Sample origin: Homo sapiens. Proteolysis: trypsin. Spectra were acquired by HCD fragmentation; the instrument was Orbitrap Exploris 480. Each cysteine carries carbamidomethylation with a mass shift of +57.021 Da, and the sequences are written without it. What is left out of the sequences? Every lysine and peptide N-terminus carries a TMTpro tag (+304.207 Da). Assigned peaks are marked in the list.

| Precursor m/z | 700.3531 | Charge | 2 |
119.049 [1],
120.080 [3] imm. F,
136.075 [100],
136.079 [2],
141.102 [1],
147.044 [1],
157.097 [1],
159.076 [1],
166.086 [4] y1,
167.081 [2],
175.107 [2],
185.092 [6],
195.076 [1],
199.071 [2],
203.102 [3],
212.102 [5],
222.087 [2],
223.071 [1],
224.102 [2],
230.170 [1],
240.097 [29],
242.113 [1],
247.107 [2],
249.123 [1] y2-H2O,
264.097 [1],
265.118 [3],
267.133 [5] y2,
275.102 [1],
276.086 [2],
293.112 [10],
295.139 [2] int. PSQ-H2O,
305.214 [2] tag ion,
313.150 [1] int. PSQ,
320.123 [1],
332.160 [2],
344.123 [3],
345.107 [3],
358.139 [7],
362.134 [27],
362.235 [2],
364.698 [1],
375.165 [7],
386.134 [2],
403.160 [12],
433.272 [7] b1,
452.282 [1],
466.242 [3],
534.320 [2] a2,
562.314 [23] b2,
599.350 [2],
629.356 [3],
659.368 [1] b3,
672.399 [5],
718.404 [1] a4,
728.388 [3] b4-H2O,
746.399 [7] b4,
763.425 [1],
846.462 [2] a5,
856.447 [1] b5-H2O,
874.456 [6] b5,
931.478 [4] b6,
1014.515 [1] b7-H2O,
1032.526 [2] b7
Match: QEPSQGTTTF, very strong, 99%
Modifications: only the fixed ones | Molecular formula: C54[13C]7H95N13[15N]2O22 | Precursor error: -2.5 ppm | Bond coverage: 9 of 9 | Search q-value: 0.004 | Taxon: Homo sapiens | Peptide ends: one end was not made by the enzyme | Stretches of unproven order: none